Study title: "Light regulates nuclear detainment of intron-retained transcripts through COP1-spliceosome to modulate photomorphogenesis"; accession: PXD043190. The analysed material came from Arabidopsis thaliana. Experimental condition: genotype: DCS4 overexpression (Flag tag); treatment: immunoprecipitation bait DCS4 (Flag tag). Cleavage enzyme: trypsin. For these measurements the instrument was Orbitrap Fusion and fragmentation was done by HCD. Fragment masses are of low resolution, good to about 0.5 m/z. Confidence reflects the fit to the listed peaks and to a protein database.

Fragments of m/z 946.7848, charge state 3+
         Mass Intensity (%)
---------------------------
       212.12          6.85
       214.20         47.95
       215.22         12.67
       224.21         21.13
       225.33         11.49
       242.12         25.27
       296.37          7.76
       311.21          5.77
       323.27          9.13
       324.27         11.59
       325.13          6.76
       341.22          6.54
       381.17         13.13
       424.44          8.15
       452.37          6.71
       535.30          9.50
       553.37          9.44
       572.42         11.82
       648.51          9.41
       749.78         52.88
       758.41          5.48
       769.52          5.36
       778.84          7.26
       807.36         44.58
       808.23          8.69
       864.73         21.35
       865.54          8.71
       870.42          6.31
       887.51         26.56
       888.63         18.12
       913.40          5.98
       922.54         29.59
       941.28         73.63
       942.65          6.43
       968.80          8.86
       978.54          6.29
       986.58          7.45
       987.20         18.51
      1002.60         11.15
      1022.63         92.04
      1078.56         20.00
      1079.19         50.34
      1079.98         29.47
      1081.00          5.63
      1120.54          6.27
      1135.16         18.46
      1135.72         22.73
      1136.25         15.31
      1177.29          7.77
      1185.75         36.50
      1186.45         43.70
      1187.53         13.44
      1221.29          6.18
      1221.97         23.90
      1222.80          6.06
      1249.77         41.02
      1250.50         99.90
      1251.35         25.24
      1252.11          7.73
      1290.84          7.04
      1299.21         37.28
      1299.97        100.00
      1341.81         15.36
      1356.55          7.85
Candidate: QLVGATLLAEDDDRPELDEGEFYSR (prob. 0.99)
Modifications: none
Elemental formula: C122H188N32O46
Calculated mass: 2837.3355 Da
Precursor error: -1.0 ppm
Cleavages seen: 13 of 24
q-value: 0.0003
Precursor neutral mass: 2837.333 Da
Residues the ladder does not order: Q1-L2, L8-A9, E10-D11, D13-L17, G20-E21, F22-R25
Interpreted peaks: 572.42 y4; 758.41 y6; 887.51 y7; 1002.60 y8; 807.36 y13++; 864.73 y14++; 986.58 y16++; 1078.56 y18++; 1135.16 y19++; 1185.75 y20++; 1221.29 y21++; 1249.77 y22++; 1299.21 y23++; 242.12 b2; 341.22 b3; 870.42 y7-NH3; 224.21 b2-H2O; 323.27 b3-H2O; 324.27 b3-NH3; 381.17 b4-NH3; 452.37 b5-NH3; 553.37 b6-NH3; 978.54 b10-H2O; 214.20 a2; 749.78 y12++ or b14++; 1341.81 b13 or y11; 888.63 y7 isotope